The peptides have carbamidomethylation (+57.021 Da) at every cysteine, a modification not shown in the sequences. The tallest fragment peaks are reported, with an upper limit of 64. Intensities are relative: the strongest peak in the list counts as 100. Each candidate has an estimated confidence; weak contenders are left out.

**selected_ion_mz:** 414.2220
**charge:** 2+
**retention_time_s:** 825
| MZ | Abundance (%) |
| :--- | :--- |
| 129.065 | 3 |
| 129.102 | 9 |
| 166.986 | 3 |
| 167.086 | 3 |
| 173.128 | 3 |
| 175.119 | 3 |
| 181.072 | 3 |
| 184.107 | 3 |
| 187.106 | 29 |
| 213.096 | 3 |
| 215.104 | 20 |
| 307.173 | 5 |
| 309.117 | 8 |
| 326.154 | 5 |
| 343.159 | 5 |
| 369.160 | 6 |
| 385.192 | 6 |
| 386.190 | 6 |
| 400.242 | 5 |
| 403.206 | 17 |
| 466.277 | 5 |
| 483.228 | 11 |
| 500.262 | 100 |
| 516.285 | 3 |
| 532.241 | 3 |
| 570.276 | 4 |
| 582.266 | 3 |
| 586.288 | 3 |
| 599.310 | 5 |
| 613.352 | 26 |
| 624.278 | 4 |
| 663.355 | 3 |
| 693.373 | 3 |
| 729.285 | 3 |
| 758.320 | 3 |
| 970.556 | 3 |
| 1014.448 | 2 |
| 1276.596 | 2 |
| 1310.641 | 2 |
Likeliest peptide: DVLPNNR
Conf.: 98%
Monoisotopic mass: 826.4297 Da; Precursor mass error: -0.3 ppm; Matched intensity: 63%; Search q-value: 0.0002; Protein match: Tripeptidyl-peptidase 2 (TPP2, G1T748); Position in protein: 811-817; Species: Oryctolagus cuniculus; Precursor neutral mass: 826.429 Da
Fragment matches:
175.119	y1
187.106	a2
215.104	b2
307.173	y5^2
403.206	y3
483.228	y4-NH3
500.262	y4
613.352	y5

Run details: Source organism: Oryctolagus cuniculus cuniculus. Sample details: strain: paternal line R; material: spermatozoa. Digestion of the proteins employed trypsin. Instrument | TripleTOF 5600.